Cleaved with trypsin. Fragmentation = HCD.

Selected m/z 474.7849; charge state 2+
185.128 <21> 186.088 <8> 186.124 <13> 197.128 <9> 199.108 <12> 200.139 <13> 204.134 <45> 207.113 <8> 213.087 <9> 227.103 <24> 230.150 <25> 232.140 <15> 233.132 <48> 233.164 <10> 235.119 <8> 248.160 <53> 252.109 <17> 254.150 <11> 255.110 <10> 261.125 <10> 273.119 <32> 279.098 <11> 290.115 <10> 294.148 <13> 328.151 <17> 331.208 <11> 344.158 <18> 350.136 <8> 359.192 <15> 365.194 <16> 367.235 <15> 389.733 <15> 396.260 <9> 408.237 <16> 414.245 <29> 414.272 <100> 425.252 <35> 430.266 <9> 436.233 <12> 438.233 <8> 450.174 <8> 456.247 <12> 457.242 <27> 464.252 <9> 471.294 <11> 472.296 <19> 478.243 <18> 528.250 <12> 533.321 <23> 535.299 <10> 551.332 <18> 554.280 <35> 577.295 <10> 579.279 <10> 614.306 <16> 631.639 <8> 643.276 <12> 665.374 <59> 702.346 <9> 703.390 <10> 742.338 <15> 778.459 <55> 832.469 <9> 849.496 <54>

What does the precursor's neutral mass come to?
The m/z less the proton mass (1.00728), all multiplied by 2, is 947.555 Da.

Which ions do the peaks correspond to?
y2 +GK = 204.134, y4 +PL = 414.272, y5 +H = 551.332, y6 +N = 665.374, y7 +I = 778.459, y7(2+) = 389.733, y8 +A = 849.496, y8(2+) = 425.252, b5 = 535.299, y2-H2O = 186.124, y4-H2O = 396.260, y8-NH3 = 832.469, internal INH = 365.194, internal AINH = 436.233

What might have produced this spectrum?
VAINHPLGK, very strong

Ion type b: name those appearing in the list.
b5.